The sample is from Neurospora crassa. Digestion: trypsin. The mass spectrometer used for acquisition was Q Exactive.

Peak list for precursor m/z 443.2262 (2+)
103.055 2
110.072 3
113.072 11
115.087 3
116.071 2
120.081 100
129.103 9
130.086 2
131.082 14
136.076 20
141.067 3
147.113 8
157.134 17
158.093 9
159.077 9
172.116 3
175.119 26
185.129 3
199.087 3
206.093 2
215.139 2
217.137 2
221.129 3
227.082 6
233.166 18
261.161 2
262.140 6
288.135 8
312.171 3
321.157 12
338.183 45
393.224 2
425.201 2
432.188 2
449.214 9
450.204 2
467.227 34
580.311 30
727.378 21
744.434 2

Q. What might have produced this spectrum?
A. GTFIEYR
ID confidence: very high, 99%
Other contenders: -

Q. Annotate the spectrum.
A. 175.12 y1, 338.18 y2, 467.23 y3, 580.31 y4, 727.38 y5, 159.08 b2, 158.09 y1-NH3, 321.16 y2-NH3, 449.21 y3-H2O, 450.20 y3-NH3, 141.07 b2-H2O, 288.14 b3-H2O, 131.08 a2, 233.17 FI-CO internal, 261.16 FI internal, 120.08 F immonium, 136.08 Y immonium